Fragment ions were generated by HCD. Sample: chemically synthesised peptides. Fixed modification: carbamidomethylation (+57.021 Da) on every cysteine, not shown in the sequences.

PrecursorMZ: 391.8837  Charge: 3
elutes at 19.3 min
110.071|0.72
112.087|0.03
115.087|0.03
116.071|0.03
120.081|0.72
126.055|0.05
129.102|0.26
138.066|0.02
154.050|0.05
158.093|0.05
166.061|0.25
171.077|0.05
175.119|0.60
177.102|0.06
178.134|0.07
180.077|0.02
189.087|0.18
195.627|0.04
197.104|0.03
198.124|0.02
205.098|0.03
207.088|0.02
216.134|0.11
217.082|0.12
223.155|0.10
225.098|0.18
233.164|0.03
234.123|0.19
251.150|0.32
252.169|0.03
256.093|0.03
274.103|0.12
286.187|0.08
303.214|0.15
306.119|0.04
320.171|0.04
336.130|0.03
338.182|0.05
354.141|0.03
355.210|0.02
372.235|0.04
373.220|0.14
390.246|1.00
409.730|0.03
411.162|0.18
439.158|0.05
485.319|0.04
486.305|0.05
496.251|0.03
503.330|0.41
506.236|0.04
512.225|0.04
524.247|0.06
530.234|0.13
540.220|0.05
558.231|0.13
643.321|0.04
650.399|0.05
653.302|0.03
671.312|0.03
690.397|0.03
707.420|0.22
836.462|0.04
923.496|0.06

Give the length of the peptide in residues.
Number of residues: 10.

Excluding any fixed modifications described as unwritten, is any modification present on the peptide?
The answer is no.

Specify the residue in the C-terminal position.
Arginine [R].

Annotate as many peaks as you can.
110.071 immonium H | 112.087 immonium R-NH3 | 120.081 immonium F | 158.093 y1-NH3 | 175.119 y1 | 177.102 internal GF-CO | 189.087 internal SE-CO | 195.627 y3^2+ | 197.104 internal HS-CO | 198.124 internal SK-H2O | 205.098 internal GF | 207.088 internal HS-H2O | 216.134 internal SK | 217.082 internal SE | 223.155 a2 | 225.098 internal HS | 251.150 b2 | 252.169 y4^2+ | 256.093 internal SEG-H2O | 274.103 internal SEG | 286.187 y2-NH3 | 303.214 y2 | 320.171 b3-H2O | 336.130 internal HSE-H2O | 338.182 b3 | 354.141 internal HSE | 372.235 y3-H2O | 373.220 y3-NH3 | 390.246 y3 | 409.730 y7-H2O^2+ | 411.162 internal HSEG | 485.319 y4-H2O | 486.305 y4-NH3 | 496.251 a5 | 503.330 y4 | 506.236 b5-H2O | 524.247 b5 | 643.321 a6 | 650.399 y5 | 653.302 b6-H2O | 671.312 b6 | 690.397 y6-NH3 | 707.420 y6 | 836.462 y7 | 923.496 y8

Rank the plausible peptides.
IHSEGFLSKR, probability 0.99

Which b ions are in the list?
b2, b3, b5 and b6.